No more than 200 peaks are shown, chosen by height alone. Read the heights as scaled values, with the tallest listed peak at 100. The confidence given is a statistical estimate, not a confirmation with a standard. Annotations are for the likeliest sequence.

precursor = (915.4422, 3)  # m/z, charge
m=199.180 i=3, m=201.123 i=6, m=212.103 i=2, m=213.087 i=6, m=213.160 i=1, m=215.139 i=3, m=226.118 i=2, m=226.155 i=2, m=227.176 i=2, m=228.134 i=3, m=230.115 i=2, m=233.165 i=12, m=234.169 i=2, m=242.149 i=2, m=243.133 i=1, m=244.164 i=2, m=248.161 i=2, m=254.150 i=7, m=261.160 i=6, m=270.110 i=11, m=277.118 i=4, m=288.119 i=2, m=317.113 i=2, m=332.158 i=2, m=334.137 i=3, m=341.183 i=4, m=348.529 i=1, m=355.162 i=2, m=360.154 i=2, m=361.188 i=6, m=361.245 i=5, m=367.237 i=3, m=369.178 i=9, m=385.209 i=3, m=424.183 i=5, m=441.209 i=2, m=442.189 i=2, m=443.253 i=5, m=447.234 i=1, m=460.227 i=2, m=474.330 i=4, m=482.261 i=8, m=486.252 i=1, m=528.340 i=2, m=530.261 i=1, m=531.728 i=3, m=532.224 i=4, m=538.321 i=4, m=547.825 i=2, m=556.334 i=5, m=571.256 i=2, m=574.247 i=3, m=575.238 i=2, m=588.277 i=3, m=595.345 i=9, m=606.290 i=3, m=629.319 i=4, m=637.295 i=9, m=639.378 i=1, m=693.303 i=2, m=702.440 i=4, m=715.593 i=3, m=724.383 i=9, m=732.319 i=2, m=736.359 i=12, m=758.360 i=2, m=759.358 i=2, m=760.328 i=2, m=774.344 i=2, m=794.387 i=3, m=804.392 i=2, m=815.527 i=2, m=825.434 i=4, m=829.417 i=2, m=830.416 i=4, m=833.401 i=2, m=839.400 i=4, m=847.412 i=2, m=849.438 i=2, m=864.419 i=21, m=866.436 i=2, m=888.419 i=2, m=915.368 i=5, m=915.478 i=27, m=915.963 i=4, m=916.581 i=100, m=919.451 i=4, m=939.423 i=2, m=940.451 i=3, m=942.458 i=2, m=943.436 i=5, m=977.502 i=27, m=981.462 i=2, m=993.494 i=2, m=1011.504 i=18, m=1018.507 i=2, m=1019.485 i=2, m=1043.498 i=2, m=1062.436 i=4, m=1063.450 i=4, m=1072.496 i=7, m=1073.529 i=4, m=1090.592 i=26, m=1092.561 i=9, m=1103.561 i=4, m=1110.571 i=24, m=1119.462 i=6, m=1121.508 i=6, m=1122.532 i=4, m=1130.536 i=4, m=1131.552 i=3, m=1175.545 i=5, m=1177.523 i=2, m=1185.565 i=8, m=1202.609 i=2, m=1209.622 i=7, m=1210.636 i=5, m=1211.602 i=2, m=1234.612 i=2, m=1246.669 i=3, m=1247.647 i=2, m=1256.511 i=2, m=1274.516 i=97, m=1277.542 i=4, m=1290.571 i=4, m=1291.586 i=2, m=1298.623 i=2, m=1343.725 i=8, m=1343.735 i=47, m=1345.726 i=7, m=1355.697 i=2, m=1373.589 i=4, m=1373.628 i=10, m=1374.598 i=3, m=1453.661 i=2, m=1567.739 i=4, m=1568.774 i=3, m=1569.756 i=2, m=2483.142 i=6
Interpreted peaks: 361.19 (y3+); 637.30 (y5+); 736.36 (y6+); 864.42 (y7+); 977.50 (y8+); 1090.59 (y9+); 595.35 (y10++); 1246.67 (y11+); 1343.74 (y12+); 230.12 (b2+); 606.29 (b5+); 847.41 (y7-NH3+); 1185.57 (y21-NH3++); 212.10 (b2-H2O+); 213.09 (b2-NH3+); 441.21 (b4-H2O+); 442.19 (b4-NH3+); 588.28 (b5-H2O+); 939.42 (b8-H2O+); 1256.51 (b11-NH3+); 254.15 (internal PGV); 334.14 (internal FEG); 367.24 (internal PGVL)
Best hit: QTQTFSTYSDNQPGVLIQVFEGER [90%]
Calculated mass: 2743.3089 Da | Precursor error: -1.5 ppm | Matched intensity: 24% | Backbone bonds with an ion: 11 of 23 | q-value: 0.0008 | Taxon: Danio rerio

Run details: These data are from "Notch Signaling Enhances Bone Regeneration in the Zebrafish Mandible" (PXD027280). The sample was taken from Danio rerio. The sample: material: regenerating mandible tissue. Digestion protease: trypsin. Acquired on Q Exactive HF. The software merged each recognised isotope cluster into one peak at charge 1.